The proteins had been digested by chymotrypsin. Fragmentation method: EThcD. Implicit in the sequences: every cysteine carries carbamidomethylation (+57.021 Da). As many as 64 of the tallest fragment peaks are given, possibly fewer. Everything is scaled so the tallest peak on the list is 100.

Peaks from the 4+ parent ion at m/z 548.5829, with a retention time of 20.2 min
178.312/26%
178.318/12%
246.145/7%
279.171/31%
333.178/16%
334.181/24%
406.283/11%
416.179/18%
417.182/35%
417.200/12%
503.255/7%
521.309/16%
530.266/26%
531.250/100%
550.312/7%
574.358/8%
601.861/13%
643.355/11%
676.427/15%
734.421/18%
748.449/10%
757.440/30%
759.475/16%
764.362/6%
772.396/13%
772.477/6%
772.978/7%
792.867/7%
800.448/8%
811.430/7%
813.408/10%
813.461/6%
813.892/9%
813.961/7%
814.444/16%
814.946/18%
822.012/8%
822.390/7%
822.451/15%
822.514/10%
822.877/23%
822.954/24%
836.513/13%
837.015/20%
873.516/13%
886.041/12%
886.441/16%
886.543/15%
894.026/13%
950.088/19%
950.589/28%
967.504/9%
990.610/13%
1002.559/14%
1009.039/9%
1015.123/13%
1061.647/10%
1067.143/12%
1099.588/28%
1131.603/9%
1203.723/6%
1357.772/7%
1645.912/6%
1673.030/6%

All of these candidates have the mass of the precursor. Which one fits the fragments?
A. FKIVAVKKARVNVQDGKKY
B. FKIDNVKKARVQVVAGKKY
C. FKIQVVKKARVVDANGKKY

The answer is B. Matched b, y, c and z ion counts: 5 for A, 16 for B and 5 for C.

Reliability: 99%
Annotation:
* 406.283 = c3
* 521.309 = c4
* 550.312 = z5
* 574.358 = y10++
* 601.861 = z11++
* 676.427 = c18+++
* 734.421 = c6
* 748.449 = z7
* 772.477 = c13++
* 772.978 = c13++ iso1
* 822.012 = c14++
* 822.514 = c14++ iso1
* 836.513 = z15++
* 837.015 = z15++ iso1
* 886.041 = c16++
* 886.543 = c16++ iso1
* 894.026 = z16++
* 950.088 = c17++
* 950.589 = c17++ iso1
* 990.610 = c8
* 1061.647 = c9
* 1203.723 = z11+H
* 1673.030 = z15+H